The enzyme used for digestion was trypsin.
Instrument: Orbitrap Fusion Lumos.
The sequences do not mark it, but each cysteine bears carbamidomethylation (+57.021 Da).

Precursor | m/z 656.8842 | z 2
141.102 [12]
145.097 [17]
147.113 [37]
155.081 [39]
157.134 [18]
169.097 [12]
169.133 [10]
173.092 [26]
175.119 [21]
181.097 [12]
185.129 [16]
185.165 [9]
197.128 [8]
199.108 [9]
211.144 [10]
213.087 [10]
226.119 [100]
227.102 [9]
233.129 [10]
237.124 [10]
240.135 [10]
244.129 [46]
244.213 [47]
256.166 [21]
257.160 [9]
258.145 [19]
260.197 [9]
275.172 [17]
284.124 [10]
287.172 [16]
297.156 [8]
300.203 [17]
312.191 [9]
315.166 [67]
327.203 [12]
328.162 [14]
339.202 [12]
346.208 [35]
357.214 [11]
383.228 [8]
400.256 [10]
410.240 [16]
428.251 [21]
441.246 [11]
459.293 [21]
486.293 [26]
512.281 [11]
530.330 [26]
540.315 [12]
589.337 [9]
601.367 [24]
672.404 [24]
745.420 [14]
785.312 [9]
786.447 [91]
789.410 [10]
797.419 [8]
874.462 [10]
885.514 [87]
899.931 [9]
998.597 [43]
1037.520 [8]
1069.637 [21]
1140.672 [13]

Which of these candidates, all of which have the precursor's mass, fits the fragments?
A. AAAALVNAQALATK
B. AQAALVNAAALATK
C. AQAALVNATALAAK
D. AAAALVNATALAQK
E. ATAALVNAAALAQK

Option E: ATAALVNAAALAQK. For the b and y ions, the match counts are 1 for A, 2 for B, 2 for C, 5 for D and 16 for E.

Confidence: secure, 99%
Assignments: 226.119 (b3-H2O+), 786.447 (y8+), 885.514 (y9+), 315.166 (b4+), 244.129 (b3+), 998.597 (y10+), 155.081 (b2-H2O+), 147.113 (y1+), 346.208 (y3+), 173.092 (b2+), 530.330 (y5+), 672.404 (y7+), 601.367 (y6+), 256.166 (internal-AAL), 428.251 (b5+), 459.293 (y4+), 1069.637 (y11+), 258.145 (y2-NH3+), 157.134 (internal-AL-CO), 145.097 (a2+), 275.172 (y2+), 410.240 (b5-H2O+), 185.129 (internal-AL), 287.172 (a4+), 328.162 (internal-NAAA), 1140.672 (y12+), 327.203 (internal-LVN), 357.214 (internal-TAAL), 400.256 (a5+), 257.160 (y2-H2O+), 297.156 (b4-H2O+)